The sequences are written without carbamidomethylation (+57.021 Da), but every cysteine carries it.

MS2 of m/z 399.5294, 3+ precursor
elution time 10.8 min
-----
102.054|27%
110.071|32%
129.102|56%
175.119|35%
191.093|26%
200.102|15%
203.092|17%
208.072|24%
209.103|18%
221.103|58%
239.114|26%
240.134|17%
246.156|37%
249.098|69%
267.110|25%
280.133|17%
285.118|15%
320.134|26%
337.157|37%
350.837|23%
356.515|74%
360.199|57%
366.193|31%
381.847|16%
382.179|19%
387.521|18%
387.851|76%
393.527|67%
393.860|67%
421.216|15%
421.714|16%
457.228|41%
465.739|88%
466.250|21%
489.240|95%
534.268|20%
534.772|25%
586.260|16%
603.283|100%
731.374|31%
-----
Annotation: y5 at 603.28 | y4 at 489.24 | y8^2 at 465.74 | y9^3 at 356.52 | b2-18 at 249.10 | precursor-18^3 iso1 at 393.86 | precursor-18^3 at 393.53 | y3 at 360.20 | y8-17^2 at 457.23 | y2 at 246.16 | y1 at 175.12 | imm(H) at 110.07 | y6 at 731.37 | y6^2 at 366.19 | a1 at 102.05 | b3-18 at 320.13 | a2 at 239.11 | b2 at 267.11 | y9^2 iso1 at 534.77 | y9^2 at 534.27 | internal HA at 209.10 | y7-18^2 iso1 at 421.71 | y5-17 at 586.26 | internal AQ at 200.10 | y7-18^2 at 421.22
What it could be:
* [Acetyl]-SHAQKNENAR | 0.99
Chemical formula: C47H77N19O18
Monoisotopic mass: 1195.5694 Da
Bonds covered: 8 of 9
From protein: Myosin-9 (MYH9, P35579)
Residues: 1771-1780
Taxon: Homo sapiens
Order taken from the database: A3-Q4

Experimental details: The sample under study is from Homo sapiens. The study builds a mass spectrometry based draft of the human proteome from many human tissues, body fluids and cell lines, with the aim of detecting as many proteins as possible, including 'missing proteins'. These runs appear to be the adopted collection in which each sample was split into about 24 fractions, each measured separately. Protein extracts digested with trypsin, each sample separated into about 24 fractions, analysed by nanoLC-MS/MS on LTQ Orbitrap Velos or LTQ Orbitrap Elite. Protease used: trypsin. Spectra were acquired by HCD fragmentation.